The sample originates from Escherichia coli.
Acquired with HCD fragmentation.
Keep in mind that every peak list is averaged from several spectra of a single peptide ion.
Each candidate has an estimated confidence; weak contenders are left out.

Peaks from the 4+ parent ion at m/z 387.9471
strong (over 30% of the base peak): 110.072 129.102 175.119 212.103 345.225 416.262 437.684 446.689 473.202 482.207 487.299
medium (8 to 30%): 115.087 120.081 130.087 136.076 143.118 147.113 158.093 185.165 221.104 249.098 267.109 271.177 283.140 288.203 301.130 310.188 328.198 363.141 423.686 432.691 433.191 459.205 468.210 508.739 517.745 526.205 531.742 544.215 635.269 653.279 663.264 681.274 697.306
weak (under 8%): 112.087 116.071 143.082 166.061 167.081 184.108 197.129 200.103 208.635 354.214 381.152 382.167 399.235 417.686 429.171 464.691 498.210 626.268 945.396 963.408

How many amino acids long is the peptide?
14 residues in total.

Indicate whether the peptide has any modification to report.
No, there is none to report.

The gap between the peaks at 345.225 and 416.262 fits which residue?
The difference is 71.037, which corresponds to alanine (A), residue mass 71.037.

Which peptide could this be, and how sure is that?
EHNYHPNAVAAGLR
Estimated probability: 0.99
Next best: n/a

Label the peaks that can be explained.
H immonium (110.072) | R-NH3 immonium (112.087) | int(AA-CO) (115.087) | Y immonium (136.076) | int(AA) (143.082) | y1-NH3 (158.093) | y1 (175.119) | int(PN-CO) (184.108) | int(AAG) (200.103) | y4²⁺ (208.635) | int(PN) (212.103) | b2-H2O (249.098) | b2 (267.109) | y2-NH3 (271.177) | int(PNA) (283.140) | y2 (288.203) | int(YH) (301.130) | y3-NH3 (328.198) | y3 (345.225) | b3-H2O (363.141) | b3 (381.152) | y4-NH3 (399.235) | y4 (416.262) | b7-H2O²⁺ (437.684) | b7²⁺ (446.689) | b8-H2O²⁺ (473.202) | b8²⁺ (482.207) | y5 (487.299) | b4-H2O (526.205) | b9²⁺ (531.742) | b4 (544.215) | a5 (653.279) | b5-H2O (663.264) | b5 (681.274) | b8-H2O (945.396) | b8 (963.408)

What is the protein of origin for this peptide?
Catabolite repressor/activator (cra, P0ACP1), residues 44 to 57.

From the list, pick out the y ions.
y1, y2, y3, y4 and y5.